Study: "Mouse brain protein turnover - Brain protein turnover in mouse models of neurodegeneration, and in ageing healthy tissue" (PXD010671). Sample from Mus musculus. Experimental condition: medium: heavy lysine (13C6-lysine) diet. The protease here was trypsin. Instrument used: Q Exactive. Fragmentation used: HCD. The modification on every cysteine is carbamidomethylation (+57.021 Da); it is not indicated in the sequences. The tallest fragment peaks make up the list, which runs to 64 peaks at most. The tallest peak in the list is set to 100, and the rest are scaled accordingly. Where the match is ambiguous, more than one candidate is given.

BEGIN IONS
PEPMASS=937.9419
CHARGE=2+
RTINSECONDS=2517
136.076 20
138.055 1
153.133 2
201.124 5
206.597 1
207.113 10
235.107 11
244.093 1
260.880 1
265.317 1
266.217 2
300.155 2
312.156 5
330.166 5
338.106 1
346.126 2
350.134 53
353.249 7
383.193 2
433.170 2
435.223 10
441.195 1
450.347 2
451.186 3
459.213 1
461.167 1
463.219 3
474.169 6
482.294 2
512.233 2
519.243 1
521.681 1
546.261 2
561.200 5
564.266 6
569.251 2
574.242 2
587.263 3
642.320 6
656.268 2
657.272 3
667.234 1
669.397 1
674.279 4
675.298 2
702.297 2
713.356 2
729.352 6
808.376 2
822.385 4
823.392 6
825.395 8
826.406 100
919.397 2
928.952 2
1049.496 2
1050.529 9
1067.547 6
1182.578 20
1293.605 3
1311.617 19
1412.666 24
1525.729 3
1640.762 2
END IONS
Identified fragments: 153.133 y(1), 266.217 y(2), 353.249 y(3), 482.294 y(4), 642.320 y(5), 729.352 y(6), 826.406 y(7), 1067.547 y(9), 1182.578 y(10), 1311.617 y(11), 1412.666 y(12), 1525.729 y(13), 1640.762 y(14), 235.107 b(2), 350.134 b(3), 463.219 b(4), 564.266 b(5), 1050.529 y(9)-NH3, 1293.605 y(11)-H2O, 546.261 b(5)-H2O, 675.298 b(6)-H2O, 207.113 a(2), 435.223 a(4), 201.124 SL internal, 244.093 DQ internal, 300.155 ADL internal, 312.156 DLT-H2O internal, 330.166 DLT internal, 346.126 TED internal, 561.200 PSCES internal, 674.279 PSCESL internal, 136.076 imm Y
Likeliest peptide: YADLTEDQLPSCESLK[Label:13C(6)], confident
Mods: a heavy SILAC label on K16
Calculated monoisotopic mass: 1873.8711 Da
Precursor mass error: -1.0 ppm
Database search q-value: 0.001
Residues whose order the peaks leave open: Y1-A2, Q8-L9